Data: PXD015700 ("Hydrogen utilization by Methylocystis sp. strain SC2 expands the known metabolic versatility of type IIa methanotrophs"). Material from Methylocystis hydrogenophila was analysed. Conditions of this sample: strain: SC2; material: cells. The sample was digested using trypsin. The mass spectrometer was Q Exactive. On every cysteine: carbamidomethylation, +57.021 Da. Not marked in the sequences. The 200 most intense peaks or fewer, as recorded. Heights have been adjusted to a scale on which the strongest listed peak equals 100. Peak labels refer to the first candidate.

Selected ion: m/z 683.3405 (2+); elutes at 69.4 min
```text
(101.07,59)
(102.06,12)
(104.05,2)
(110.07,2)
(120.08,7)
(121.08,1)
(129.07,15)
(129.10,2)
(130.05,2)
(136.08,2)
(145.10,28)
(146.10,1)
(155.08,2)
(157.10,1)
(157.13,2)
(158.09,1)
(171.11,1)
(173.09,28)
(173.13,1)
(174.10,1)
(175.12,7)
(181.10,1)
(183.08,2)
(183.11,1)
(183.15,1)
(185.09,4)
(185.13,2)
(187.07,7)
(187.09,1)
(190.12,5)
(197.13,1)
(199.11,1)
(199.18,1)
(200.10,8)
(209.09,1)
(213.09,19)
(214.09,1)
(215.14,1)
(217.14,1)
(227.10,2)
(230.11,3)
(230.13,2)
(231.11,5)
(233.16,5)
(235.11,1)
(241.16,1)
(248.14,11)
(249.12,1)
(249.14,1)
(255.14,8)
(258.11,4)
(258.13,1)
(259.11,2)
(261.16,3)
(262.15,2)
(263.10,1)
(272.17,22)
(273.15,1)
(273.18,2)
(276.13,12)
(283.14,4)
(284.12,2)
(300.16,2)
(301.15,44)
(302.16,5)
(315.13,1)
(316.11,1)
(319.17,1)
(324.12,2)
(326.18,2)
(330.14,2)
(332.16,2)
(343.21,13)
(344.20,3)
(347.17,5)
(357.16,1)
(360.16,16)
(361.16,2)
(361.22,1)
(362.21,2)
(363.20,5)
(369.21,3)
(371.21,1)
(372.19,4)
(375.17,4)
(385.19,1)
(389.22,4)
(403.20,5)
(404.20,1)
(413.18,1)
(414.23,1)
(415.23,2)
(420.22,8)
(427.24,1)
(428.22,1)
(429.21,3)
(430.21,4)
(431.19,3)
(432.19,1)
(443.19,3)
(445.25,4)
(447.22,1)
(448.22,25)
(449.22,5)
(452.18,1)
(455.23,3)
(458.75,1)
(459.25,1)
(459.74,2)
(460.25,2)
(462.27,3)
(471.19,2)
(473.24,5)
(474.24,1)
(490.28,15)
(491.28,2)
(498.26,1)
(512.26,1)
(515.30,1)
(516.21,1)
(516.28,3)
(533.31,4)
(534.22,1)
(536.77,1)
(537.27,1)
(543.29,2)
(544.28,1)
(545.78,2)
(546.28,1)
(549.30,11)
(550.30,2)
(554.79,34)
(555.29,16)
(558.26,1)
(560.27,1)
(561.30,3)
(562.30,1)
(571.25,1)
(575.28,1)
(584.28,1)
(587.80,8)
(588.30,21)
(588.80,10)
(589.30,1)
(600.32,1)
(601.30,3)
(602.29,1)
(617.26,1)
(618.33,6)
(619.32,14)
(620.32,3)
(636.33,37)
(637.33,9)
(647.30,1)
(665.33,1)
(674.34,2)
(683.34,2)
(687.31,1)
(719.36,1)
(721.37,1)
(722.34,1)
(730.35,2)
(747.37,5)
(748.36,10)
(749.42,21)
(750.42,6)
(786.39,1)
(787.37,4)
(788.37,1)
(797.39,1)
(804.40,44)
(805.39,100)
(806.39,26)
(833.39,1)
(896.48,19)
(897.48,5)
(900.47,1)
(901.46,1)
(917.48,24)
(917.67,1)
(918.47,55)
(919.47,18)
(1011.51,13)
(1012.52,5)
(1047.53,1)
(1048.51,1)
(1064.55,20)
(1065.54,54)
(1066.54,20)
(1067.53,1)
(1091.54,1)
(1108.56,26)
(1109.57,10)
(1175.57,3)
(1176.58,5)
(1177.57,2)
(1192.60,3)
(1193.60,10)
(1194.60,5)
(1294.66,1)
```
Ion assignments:
mz,ion
805.39,y7
101.07,Q immonium
918.47,y8
1065.54,y9
301.15,b3
173.09,b2
145.10,a2
806.39,y7 13C
448.22,b4
272.17,y2
588.30,y10-H2O++
1066.54,y9 13C
919.47,y8 13C
490.28,y4
619.32,y5
343.21,y3
276.13,QF internal
102.06,E immonium
248.14,QF-CO internal
588.80,y10-H2O++ 13C
1193.60,y10
748.36,y6
200.10,AQ internal
420.22,a4
255.14,y2-NH3
187.07,GE internal
175.12,y1
120.08,F immonium
302.16,b3 13C
1176.58,y10-NH3
347.17,AQF internal
403.20,y7++
449.22,b4 13C
1194.60,y10 13C
233.16,FI-CO internal
747.37,b7
389.22,QFI internal
430.21,b4-H2O
533.31,a5
283.14,b3-H2O
787.37,y7-H2O
261.16,FI internal
561.30,b5
431.19,b4-NH3
620.32,y5 13C
601.30,b6-NH3
683.34,precursor++
459.74,y8++
491.28,y4 13C
730.35,b7-NH3
284.12,b3-NH3
273.18,y2 13C
326.18,y3-NH3
674.34,precursor-H2O++
155.08,b2-H2O
543.29,b5-H2O
300.16,IGE internal
460.25,y8++ 13C
273.15,a3
171.11,IG internal
174.10,b2 13C
1047.53,y9-H2O
900.47,y8-H2O
788.37,y7-NH3
249.14,QF-CO internal 13C
158.09,y1-NH3
146.10,a2 13C
121.08,F immonium 13C
901.46,y8-H2O 13C
600.32,b6-H2O
562.30,b5 13C
1048.51,y9-NH3
316.11,GEQ[Deamidated] internal
447.22,FIGE internal
602.29,y5-NH3
589.30,y10-H2O++ 13C2
Putative peptide: TAQFIGEQ[Deamidated]FAPR
Estimated confidence: high, 99%
Alternative assignments: -
Mods: deamidation on Q8
Elemental formula: C62H92N16O19
Calculated mass: 1364.6725 Da
Share of listed intensity explained: 59%
Stretches of unproven order: T1-A2